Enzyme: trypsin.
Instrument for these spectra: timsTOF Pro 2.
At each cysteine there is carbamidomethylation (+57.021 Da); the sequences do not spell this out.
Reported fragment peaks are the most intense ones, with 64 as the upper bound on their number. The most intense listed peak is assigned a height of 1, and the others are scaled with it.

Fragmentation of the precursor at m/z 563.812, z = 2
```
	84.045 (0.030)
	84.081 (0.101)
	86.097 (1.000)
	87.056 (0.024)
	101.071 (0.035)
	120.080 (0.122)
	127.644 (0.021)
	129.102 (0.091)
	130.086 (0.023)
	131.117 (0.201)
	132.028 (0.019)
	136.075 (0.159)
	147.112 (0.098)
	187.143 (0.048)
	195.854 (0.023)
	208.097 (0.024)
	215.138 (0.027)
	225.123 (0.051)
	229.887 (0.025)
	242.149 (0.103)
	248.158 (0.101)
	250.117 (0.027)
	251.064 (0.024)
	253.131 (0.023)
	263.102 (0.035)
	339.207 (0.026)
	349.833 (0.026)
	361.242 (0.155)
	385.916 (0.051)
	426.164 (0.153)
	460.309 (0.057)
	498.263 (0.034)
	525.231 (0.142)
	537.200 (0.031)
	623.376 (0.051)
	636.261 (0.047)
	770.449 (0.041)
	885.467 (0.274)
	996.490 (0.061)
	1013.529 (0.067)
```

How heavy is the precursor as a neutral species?
Evaluating 2 × (m/z − 1.00728) gives 1125.609 Da.

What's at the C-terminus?
It is lysine (K).

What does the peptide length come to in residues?
Number of residues: 9.

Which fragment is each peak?
147.112 -> y1 +K; 248.158 -> y2 +T; 361.242 -> y3 +I; 460.309 -> y4 +V; 623.376 -> y5 +Y; 770.449 -> y6 +F; 885.467 -> y7 +D; 1013.529 -> y8 +Q; 242.149 -> b2 +IQ; 129.102 -> y1-18; 130.086 -> y1-17; 996.490 -> y8-17; 498.263 -> y8-18(2+); 225.123 -> b2-17; 187.143 -> int(IT-28); 215.138 -> int(IT); 263.102 -> int(DF); 426.164 -> int(DFY); 525.231 -> int(DFYV); 84.045 -> imm Q-17; 84.081 -> imm K-17; 86.097 -> imm L/I; 101.071 -> imm Q; 120.080 -> imm F; 136.075 -> imm Y

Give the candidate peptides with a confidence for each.
IQDFYVITK
Confidence in the match: 0.99